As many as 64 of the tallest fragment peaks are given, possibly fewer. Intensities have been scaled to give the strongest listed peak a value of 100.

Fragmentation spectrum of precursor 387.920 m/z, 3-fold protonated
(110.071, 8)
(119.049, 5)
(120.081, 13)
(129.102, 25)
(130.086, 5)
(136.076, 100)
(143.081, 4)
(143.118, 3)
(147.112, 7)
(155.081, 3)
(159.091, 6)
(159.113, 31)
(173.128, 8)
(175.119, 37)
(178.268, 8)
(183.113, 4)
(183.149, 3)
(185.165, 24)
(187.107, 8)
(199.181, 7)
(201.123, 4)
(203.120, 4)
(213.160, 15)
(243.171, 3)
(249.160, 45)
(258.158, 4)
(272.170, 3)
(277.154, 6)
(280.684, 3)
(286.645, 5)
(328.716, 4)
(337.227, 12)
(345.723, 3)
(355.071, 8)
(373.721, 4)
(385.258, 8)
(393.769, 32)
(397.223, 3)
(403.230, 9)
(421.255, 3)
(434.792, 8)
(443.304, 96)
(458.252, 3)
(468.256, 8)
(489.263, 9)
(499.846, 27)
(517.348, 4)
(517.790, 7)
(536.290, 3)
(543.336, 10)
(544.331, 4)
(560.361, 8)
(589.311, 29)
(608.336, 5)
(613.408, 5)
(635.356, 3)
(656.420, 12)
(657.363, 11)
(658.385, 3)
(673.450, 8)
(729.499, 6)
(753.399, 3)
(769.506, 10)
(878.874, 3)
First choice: YIVLITKRR
How sure: 99%
Mods: none | Monoisotopic mass: 1160.7394 Da | Explained intensity: 61% | Protein: Polyphosphoinositide phosphatase (FIG4, Q92562) | Organism: Homo sapiens | Precursor neutral mass: 1160.738 Da
Peaks accounted for:
* 136.076 = Imm-Y
* 443.304 = y7++
* 249.160 = a2
* 175.119 = y1
* 393.769 = y6++
* 499.846 = y8++
* 185.165 = internal IV-CO
* 213.160 = internal IV
* 337.227 = y5++
* 656.420 = y5-NH3
* 543.336 = y4-NH3
* 769.506 = y6-NH3
* 434.792 = y7-NH3++
* 673.450 = y5
* 385.258 = y6-NH3++
* 560.361 = y4
* 277.154 = b2
* 328.716 = y5-NH3++
* 272.170 = y4-NH3++
* 280.684 = y4++

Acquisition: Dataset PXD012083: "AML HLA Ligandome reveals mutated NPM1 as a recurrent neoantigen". The specimen is from Homo sapiens. Sample details: clinical group: acute myeloid leukemia; extract: HLA-bound peptides (immunoprecipitation). Take into account that no protease digestion was applied to these peptides. Fragmentation type: HCD.